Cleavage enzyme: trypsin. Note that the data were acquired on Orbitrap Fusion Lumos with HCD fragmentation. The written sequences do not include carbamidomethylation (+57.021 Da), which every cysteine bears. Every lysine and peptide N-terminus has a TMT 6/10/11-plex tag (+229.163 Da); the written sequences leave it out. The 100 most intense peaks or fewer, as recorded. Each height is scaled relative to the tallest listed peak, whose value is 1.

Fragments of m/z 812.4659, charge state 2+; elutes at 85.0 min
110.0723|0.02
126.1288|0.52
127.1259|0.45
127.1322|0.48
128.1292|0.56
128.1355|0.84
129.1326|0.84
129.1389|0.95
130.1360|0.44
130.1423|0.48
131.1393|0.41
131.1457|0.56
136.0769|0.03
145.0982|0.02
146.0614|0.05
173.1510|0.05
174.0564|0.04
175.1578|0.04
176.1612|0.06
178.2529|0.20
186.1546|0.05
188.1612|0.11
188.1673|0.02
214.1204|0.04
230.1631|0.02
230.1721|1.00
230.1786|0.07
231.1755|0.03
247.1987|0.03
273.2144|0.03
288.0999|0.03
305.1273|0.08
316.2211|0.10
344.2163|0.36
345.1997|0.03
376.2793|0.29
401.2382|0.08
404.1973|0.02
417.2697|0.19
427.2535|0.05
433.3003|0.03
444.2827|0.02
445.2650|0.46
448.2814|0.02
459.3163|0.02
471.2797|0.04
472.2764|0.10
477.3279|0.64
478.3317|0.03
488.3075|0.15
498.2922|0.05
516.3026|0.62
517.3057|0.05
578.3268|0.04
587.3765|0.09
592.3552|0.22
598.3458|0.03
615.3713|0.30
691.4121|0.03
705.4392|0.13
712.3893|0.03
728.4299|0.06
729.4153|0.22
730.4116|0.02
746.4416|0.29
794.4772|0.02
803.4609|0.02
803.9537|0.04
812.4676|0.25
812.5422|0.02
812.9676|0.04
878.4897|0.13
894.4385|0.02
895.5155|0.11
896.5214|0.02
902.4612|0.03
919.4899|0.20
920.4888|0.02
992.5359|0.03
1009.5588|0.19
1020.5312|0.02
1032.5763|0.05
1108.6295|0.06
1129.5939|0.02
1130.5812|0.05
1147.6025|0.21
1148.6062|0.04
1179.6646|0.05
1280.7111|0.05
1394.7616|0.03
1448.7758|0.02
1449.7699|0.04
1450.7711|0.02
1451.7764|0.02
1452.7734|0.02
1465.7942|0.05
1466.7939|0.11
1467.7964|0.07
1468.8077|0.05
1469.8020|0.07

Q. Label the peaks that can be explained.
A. 230.1721 (tag ion), 129.1389 (reporter), 129.1326 (reporter), 128.1355 (reporter), 477.3279 (y_2), 516.3026 (b_3), 131.1457 (reporter), 128.1292 (reporter), 126.1288 (reporter), 127.1322 (reporter), 130.1423 (reporter), 445.2650 (b_2), 127.1259 (reporter), 130.1360 (reporter), 131.1393 (reporter), 344.2163 (b_1), 615.3713 (b_4), 376.2793 (y_1), 812.4676 (p++), 729.4153 (b_5), 592.3552 (y_3), 1147.6025 (b_8), 919.4899 (b_6), 417.2697 (a_2), 1009.5588 (y_6), 488.3075 (a_3), 878.4897 (y_5-NH3), 705.4392 (y_4), 895.5155 (y_5), 316.2211 (a_1), 587.3765 (a_4), 305.1273 (int. NW[+3.9949]), 1108.6295 (y_7), 1032.5763 (b_7), 1280.7111 (y_9), 1130.5812 (b_8-NH3), 498.2922 (b_3-H2O), 427.2535 (b_2-H2O), 1179.6646 (y_8), 517.3057 (b_3 13C), 1148.6062 (b_8 13C), 214.1204 (int. VN), 803.9537 (p-NH3++), 812.9676 (p++ 13C), 478.3317 (y_2 13C), 231.1755 (tag ion 13C), 902.4612 (b_6-NH3), 992.5359 (y_6-NH3), 598.3458 (b_4-NH3), 712.3893 (b_5-NH3), 459.3163 (y_2-H2O), 920.4888 (b_6 13C), 803.4609 (p-H2O++), 1129.5939 (b_8-H2O), 404.1973 (int. VNW[+3.9949]), 896.5214 (y_5 13C)

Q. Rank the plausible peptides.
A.
1. NTAVNW[+3.9949]LDTK | high, 90%

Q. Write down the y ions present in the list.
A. y1, y2, y3, y4, y5, y6, y7, y8 and y9.

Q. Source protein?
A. Large ribosomal subunit assembly factor BipA (bipA, B8FWE0), residues 61 to 70.

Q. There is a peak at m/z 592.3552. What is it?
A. It is y_3 at m/z 592.3552: the last 3 residues (DTK), charge 1+.

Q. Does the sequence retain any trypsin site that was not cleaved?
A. No, none.